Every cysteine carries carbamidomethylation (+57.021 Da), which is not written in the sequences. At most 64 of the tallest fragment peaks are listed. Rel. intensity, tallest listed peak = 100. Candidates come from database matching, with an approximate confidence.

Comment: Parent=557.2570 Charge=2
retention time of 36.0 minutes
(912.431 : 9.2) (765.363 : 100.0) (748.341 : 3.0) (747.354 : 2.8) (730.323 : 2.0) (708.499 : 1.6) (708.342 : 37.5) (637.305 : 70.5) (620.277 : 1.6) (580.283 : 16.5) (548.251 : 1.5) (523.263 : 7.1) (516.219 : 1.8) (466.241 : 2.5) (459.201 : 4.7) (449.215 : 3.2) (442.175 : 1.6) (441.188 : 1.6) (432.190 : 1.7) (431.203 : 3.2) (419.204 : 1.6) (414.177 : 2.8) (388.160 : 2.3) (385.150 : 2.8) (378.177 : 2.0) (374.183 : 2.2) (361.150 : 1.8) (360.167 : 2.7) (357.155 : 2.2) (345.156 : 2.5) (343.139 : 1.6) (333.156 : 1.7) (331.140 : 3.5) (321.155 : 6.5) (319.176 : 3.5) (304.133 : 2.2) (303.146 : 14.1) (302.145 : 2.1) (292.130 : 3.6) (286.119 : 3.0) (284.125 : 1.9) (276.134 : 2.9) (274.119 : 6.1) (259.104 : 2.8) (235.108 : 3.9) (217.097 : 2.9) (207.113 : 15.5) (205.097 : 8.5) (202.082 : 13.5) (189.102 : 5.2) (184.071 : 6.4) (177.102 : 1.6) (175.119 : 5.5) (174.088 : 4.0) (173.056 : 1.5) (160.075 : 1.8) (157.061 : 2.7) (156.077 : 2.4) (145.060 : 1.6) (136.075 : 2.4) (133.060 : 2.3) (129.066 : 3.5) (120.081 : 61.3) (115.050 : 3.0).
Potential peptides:
1. GGSFGAGGGFGSR	99%
Modifications: none
Calculated monoisotopic mass: 1112.4999 Da
Precursor mass error: -0.4 ppm
Bond coverage: 9 of 12
Protein match: Keratin, type II cytoskeletal 1 (KRT1, P04264)
Species: Homo sapiens
Termini: one end was not made by the enzyme
Annotation:
ion	m/z
b2	115.050
imm F	120.081
internal-GA	129.066
internal-GS	145.060
a3	174.088
y1	175.119
internal-FG-CO	177.102
b3-H2O	184.071
b3	202.082
internal-FG	205.097
internal-SF-CO	207.113
internal-SF-H2O	217.097
internal-SF	235.108
internal-GSF-H2O	274.119
internal-FGA	276.134
internal-GSF	292.130
y3-NH3	302.145
b4-H2O	331.140
internal-FGAG	333.156
y9-H2O++	374.183
b5-H2O	388.160
y4-NH3	449.215
b6-H2O	459.201
y4	466.241
b7-H2O	516.219
y5	523.263
parent-H2O++	548.251
y6	580.283
y7-NH3	620.277
y7	637.305
y8	708.342
y9-H2O	747.354
y9-NH3	748.341
y9	765.363
y10	912.431

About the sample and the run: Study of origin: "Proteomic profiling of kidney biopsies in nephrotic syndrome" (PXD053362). The sample was sourced from Homo sapiens. Sample conditions: material: laser-microdissected kidney biopsy tissue (FFPE); clinical group: idiopathic nephrotic syndrome. Peptides were generated by digestion with trypsin. These are HCD spectra acquired on Orbitrap Exploris 480.